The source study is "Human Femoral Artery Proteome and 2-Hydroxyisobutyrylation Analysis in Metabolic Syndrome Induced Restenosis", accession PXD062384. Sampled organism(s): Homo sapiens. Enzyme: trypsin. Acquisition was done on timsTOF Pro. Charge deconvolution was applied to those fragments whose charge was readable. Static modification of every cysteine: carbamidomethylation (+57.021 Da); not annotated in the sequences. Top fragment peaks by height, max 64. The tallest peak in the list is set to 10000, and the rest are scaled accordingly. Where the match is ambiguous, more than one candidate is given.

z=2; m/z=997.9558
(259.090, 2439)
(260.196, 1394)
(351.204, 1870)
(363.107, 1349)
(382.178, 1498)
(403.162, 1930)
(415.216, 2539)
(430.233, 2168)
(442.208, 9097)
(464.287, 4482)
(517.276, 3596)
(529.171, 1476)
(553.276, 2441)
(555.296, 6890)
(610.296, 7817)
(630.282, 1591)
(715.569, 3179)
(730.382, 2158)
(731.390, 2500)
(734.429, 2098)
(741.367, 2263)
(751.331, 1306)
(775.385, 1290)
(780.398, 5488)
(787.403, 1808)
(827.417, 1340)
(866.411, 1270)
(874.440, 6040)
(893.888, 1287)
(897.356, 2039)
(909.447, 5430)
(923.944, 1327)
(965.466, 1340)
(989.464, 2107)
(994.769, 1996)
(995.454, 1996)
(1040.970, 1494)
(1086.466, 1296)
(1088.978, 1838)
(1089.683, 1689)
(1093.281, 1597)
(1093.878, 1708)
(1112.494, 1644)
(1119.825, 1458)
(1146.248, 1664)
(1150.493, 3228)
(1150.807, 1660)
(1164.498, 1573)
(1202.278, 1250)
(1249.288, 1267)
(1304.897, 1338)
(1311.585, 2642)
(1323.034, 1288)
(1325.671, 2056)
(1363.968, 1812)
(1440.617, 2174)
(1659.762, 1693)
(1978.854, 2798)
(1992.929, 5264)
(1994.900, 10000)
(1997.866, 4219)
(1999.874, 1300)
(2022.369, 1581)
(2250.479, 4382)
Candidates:
#1 (+26.02)-LAACLEGNCAEGLGTNYR (40%)
Measured neutral mass: 1993.897 Da
Explained peaks:
403.162 → int CLE
442.208 → b4
553.276 → y4
555.296 → b5
610.296 → y5
741.367 → b7
780.398 → y7
909.447 → y8
1086.466 → b10
1311.585 → y12
1440.617 → y13
1994.900 → precursor